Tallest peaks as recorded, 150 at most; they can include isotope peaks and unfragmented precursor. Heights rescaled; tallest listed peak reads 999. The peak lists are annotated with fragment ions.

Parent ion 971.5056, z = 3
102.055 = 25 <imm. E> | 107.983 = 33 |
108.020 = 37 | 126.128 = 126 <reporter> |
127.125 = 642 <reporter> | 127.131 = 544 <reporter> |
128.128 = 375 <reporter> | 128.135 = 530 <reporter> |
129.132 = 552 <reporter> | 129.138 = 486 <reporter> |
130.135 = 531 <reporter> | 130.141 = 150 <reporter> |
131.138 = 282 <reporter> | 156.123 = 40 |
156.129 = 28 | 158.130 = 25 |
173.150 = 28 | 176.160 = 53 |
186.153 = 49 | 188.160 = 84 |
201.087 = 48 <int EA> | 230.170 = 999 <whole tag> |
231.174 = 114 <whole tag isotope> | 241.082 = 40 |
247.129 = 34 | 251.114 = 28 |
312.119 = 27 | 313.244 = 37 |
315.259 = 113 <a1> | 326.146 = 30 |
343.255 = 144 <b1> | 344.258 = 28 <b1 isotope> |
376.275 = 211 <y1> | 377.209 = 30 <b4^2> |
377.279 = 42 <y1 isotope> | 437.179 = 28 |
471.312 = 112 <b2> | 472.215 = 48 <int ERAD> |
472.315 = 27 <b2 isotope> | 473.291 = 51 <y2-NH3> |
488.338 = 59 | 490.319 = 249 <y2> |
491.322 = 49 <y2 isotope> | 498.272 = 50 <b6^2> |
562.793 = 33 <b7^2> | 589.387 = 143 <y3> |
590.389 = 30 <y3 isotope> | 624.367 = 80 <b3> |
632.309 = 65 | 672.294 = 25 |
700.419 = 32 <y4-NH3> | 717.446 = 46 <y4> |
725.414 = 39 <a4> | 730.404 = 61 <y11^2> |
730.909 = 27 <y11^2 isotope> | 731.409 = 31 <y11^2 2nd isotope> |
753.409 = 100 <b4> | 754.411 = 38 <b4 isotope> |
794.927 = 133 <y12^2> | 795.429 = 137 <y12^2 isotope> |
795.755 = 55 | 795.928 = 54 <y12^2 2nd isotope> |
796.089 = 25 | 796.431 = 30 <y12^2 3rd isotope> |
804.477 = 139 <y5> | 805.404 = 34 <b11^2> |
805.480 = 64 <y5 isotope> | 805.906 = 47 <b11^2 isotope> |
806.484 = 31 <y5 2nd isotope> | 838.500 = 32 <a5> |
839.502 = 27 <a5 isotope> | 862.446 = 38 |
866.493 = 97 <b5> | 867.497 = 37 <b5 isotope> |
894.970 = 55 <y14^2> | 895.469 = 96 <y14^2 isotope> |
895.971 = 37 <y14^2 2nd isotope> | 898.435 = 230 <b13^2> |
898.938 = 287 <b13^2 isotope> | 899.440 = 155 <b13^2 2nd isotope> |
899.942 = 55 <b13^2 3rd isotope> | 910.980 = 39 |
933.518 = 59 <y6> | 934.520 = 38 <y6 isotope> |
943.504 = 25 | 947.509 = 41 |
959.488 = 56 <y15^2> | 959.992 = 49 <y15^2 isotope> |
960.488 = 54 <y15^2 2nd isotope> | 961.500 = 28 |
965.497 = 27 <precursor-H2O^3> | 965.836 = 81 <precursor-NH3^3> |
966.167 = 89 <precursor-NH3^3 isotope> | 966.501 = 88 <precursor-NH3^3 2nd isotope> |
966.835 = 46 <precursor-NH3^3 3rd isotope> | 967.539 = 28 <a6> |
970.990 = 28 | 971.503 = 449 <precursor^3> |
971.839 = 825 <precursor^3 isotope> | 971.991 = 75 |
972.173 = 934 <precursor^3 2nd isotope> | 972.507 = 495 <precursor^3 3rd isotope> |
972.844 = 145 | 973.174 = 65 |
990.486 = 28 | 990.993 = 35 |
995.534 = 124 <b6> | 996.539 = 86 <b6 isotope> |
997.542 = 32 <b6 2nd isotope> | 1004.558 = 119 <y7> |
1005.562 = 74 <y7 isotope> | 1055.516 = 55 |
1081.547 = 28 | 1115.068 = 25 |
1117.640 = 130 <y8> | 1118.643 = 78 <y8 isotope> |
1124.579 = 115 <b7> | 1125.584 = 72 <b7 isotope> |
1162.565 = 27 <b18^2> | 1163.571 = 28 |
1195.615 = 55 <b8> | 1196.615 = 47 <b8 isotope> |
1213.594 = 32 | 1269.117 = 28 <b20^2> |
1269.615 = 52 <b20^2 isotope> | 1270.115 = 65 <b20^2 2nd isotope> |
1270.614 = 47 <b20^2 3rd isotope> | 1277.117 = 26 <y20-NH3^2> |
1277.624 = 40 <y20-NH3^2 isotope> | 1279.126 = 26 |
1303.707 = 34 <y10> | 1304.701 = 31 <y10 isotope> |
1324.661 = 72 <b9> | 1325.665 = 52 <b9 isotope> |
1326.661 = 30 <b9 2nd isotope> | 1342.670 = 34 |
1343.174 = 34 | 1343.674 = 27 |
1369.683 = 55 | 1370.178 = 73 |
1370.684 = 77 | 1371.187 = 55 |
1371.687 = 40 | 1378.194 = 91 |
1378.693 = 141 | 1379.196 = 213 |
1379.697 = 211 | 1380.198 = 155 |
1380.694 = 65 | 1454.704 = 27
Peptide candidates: {"[TMT6plex]-IQH[Oxidation]ELEEAEERADIAESQVNK[TMT6plex]": 0.35, "[TMT6plex]-LQH[Oxidation]ELEEAEERADIAESQVNK[TMT6plex]": 0.35, "none of these": 0.30}
The I/L forms fit the peaks equally well.

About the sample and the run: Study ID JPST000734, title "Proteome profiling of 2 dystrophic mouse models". The analysed material came from Mus musculus. Conditions of this sample: strain: C57BL/6 background; material: tibialis anterior muscle; health: mixed: healthy and Duchenne muscular dystrophy models; time: 16 weeks of age; multiplexed genotypes: wild type, mdx, mdx52 (3 mice each); fraction: IEF fraction 22. Enzyme used for proteolysis: trypsin. Mass spectrometer: Q Exactive. Fragmentation method: HCD.